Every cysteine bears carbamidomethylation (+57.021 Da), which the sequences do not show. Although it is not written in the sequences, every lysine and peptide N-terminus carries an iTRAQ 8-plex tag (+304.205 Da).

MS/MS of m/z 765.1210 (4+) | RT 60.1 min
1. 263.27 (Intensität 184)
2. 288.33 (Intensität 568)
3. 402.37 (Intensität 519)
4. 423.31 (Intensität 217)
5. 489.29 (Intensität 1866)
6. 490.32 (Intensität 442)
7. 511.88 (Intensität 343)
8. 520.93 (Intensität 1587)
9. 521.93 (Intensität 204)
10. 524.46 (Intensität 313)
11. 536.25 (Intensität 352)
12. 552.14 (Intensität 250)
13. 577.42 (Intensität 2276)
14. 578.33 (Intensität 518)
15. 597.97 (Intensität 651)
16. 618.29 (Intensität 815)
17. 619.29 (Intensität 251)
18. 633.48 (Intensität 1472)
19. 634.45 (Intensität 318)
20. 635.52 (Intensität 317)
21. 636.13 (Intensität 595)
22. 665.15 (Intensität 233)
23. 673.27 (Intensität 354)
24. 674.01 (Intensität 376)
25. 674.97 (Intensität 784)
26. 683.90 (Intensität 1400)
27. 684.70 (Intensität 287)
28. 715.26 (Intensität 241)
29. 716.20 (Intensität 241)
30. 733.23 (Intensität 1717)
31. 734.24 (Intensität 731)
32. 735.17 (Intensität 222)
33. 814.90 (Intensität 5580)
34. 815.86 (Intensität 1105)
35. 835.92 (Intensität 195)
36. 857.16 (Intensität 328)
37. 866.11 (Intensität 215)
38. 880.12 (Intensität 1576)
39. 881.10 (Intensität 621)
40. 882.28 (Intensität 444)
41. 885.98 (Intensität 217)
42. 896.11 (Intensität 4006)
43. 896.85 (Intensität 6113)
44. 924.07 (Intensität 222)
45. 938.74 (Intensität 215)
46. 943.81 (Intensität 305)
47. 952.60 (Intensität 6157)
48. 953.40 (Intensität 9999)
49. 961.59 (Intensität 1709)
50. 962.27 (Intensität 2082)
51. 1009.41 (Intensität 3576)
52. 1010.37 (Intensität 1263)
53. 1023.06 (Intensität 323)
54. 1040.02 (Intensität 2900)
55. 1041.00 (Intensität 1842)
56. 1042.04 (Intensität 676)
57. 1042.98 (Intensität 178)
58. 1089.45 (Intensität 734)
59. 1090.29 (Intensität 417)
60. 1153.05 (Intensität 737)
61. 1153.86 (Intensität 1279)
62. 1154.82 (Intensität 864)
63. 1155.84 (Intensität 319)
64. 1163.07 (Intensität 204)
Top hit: QITREDFATFDYILCM(ox)DESNLR (prob. 99%)
Mods: oxidation on M16
Bonds covered: 9 of 21
Order not shown by the fragments: Q1-A8, F10-D11, Y12-I13, S19-R22
Assignments:
y4 489.29
y4 isotope 490.32
y8²⁺ 520.93
y9²⁺ 577.42
y5 618.29
b8²⁺ 633.48
b9²⁺ 683.90
y6-NH3 716.20
y6 733.23
y6 isotope 734.24
b11²⁺ 814.90
y7 880.12
y7 isotope 881.10
y14²⁺ or b12²⁺ 896.85
b13²⁺ 953.40
b14²⁺ 1009.41
y8 1040.02
y8 isotope 1041.00
b15²⁺ 1089.45
b16-H2O²⁺ 1153.86
b16²⁺ 1163.07

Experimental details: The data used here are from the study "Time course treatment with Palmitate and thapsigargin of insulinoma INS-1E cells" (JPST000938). In terms of species, the sample is from Rattus rattus. Sample details: material: INS-1E insulinoma cells; strain: INS-1E. Digestion was done with trypsin. For these measurements the instrument was LTQ Orbitrap Velos and fragmentation was done by CID. The fragment scans are low resolution (about ±0.5 m/z).